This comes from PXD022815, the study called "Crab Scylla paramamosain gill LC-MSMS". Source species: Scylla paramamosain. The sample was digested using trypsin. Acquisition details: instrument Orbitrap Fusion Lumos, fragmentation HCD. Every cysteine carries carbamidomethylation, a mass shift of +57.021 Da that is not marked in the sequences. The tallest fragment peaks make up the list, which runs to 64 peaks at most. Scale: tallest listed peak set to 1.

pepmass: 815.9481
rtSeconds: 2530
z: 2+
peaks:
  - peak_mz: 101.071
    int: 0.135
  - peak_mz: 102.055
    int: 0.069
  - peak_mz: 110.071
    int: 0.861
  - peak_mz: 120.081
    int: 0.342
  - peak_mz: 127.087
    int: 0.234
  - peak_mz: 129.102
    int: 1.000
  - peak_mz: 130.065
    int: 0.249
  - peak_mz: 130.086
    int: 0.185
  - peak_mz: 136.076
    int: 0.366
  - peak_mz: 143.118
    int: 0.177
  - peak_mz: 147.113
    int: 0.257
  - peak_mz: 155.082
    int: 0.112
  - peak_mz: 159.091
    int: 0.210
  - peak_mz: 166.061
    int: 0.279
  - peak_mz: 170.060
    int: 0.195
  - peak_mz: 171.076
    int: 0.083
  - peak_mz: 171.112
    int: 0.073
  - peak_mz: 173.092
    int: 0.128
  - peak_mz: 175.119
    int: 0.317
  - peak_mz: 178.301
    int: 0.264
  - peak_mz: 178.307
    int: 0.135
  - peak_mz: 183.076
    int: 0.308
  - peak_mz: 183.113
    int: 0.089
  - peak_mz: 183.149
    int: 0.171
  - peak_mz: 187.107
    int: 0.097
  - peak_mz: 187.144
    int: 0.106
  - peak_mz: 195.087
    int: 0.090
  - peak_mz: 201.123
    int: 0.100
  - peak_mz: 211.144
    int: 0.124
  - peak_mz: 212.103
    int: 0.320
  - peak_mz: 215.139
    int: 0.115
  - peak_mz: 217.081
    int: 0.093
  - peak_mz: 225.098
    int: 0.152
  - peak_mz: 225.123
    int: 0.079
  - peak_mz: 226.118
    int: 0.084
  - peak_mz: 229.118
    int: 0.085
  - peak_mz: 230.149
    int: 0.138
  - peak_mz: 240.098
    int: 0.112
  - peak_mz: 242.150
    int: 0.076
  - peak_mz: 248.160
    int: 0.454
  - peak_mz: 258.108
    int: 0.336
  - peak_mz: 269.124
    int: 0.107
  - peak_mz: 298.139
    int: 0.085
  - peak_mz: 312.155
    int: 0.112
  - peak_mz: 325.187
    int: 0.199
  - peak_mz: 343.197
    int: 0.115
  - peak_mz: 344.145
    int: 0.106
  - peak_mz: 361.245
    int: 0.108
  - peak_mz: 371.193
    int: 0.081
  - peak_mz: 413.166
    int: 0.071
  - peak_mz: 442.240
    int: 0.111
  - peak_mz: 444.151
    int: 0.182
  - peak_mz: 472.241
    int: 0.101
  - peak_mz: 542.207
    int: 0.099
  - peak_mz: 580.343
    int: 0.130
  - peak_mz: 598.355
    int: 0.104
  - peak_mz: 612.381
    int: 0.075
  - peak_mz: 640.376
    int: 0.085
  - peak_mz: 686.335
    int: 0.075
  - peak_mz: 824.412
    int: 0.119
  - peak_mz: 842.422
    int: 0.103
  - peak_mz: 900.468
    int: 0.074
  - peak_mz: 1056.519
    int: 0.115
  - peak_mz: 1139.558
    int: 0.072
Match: EAGIKVEDVDTLITK
P(correct): 0.99
Formula: C71H123N17O26 | Precursor error: -0.5 ppm
Annotated peaks:
ion	m/z
y1-H2O+	129.102
y2+	248.160
b3+	258.108
b2-H2O+	183.076
y1+	147.113
y1-NH3+	130.086
y2-H2O+	230.149
b6-H2O+	580.343
a2+	173.092
b8-H2O+	824.412
b10+	1056.519
a4+	343.197
b3-H2O+	240.098
y3+	361.245
int. VED	344.145
b6+	598.355
b8+	842.422
int. KVED	472.241
b4+	371.193
int. AGI	242.150
b11-H2O+	1139.558
a1+	102.055